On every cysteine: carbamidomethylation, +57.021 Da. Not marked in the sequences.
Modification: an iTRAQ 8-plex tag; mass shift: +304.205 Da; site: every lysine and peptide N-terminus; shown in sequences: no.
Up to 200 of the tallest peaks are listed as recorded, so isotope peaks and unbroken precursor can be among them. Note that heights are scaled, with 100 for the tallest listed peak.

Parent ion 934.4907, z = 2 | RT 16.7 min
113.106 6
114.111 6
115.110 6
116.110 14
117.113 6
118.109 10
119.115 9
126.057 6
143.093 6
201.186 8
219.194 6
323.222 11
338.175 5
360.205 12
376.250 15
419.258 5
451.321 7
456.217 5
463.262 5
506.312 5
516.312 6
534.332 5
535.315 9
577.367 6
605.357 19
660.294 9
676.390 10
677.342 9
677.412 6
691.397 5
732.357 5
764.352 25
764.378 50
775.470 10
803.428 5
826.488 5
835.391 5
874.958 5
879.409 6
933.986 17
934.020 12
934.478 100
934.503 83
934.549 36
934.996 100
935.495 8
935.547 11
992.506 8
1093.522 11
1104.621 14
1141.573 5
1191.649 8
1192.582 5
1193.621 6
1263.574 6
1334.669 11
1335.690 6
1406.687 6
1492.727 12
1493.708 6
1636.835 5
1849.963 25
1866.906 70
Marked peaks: 338.175: y2; 677.342: y6; 764.378: y7; 879.409: y8; 1093.522: y10; 1192.582: y11; 1334.669: y13; 1492.727: y15; 376.250: b1; 605.357: b4; 676.390: b5; 775.470: b6; 1104.621: b9; 1191.649: b10; 516.312: b3-H2O; 113.106: reporter ion; 114.111: reporter ion; 115.110: reporter ion; 116.110: reporter ion; 117.113: reporter ion; 118.109: reporter ion; 119.115: reporter ion
Candidate: ASAAAVTLDSPGANYR
Conf.: confident
Formula: C73[13C]7H130N23[15N]O27
Theoretical neutral mass: 1866.9742 Da
Intensity explained: 27%
Order not fixed by the main ion series: S2-A3, T7-L8, P11-N14, Y15-R16

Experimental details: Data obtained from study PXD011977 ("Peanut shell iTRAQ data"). Sample species: Arachis hypogaea. Conditions of this sample: run type: fraction series; material: shell; extract: high-pH reversed-phase peptide fraction; itraq channels: mixed treatment conditions. The digestion used trypsin. The measurements were made on TripleTOF 5600.